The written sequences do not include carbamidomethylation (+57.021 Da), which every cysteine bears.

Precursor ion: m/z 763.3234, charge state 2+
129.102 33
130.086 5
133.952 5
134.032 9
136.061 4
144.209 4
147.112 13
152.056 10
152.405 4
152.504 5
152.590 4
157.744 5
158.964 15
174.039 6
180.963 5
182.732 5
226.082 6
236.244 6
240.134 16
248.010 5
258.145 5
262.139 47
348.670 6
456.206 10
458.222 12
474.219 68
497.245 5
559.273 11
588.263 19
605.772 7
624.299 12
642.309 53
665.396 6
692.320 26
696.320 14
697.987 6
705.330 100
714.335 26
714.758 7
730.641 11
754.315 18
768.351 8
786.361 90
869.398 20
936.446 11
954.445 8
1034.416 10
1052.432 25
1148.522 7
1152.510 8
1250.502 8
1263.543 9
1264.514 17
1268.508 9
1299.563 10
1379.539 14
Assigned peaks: y1-H2O+ = 129.102; y1-NH3+ = 130.086; y1+ = 147.112; b2-H2O+ = 240.134; b2+ = 258.145; y2+ = 262.139; y4-H2O+ = 456.206; b4+ = 458.222; y4+ = 474.219; b5+ = 559.273; y5+ = 588.263; b6-H3PO4+ = 642.309; p-H3PO4++ = 714.335; p-H2O++ = 754.315; y7-H2O+ = 768.351; y7+ = 786.361; y8-H3PO4+ = 869.398; b9-H3PO4+ = 954.445; b9-H2O+ = 1034.416; b9+ = 1052.432; y11-H2O+ = 1250.502; b11+ = 1264.514; y11+ = 1268.508; y12-H3PO4+ = 1299.563; b12+ = 1379.539
Peptide: KEEATT[Phospho]PTNPDDK
Reliability: very strong, 98%
Other candidates: -
Precursor error: -1.5 ppm; Backbone bonds with an ion: 8 of 12; Observed mass: 1524.632 Da; Order taken from the database: K1-E2, E3-A4, P7-T8, P10-D11

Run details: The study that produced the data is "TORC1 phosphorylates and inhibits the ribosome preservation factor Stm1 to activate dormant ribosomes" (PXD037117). The study's record names Saccharomyces cerevisiae and Homo sapiens. The instrument in this experiment was Orbitrap Fusion Lumos.